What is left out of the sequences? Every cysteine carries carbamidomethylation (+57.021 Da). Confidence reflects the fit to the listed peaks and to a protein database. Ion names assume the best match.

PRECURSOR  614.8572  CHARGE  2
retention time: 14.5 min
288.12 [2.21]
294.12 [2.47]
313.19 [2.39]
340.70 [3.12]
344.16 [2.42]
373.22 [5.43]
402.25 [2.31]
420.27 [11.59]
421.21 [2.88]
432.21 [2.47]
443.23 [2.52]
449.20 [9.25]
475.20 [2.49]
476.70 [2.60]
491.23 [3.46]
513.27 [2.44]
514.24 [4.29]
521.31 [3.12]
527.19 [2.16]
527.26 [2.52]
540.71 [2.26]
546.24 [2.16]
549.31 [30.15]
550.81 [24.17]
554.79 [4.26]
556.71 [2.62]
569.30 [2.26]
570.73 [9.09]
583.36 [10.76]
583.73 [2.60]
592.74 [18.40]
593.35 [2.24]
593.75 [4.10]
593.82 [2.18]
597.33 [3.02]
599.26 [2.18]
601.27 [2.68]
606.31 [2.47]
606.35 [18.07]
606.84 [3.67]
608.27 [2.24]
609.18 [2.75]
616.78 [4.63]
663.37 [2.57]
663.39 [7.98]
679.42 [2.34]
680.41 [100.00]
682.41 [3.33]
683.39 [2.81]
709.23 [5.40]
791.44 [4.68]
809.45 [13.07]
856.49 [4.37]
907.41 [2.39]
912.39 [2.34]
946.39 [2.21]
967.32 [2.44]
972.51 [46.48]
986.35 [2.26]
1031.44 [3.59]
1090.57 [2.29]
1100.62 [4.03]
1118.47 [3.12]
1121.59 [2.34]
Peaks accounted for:
  373.22 y(3) +PTR
  583.36 y(5) +PI
  680.41 y(6) +P
  340.70 y(6)^2+
  809.45 y(7) +E
  972.51 y(8) +Y
  1100.62 y(9) +K
  550.81 y(9)^2+
  420.27 b(3) +KKY
  549.31 b(4) +E
  856.49 b(7) +PPI
  663.39 y(6)-NH3
  791.44 y(7)-H2O
  402.25 b(3)-H2O
  521.31 a(4)
  606.35 precursor-NH3^2+
  421.21 int(KYE)
What it could be:
#1 KKYEPPIPTR (confidence 0.99)
Mods: none; Calculated mass: 1227.6976 Da; Matched intensity: 65%; Cleavages seen: 6 of 9; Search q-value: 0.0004; Measured neutral mass: 1227.700 Da

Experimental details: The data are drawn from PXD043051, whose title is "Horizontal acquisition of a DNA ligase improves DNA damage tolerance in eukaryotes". Source species: Adineta vaga. Sample conditions: material: whole animal soluble protein extract. Enzyme: trypsin. The mass spectrometer used for acquisition was timsTOF Pro.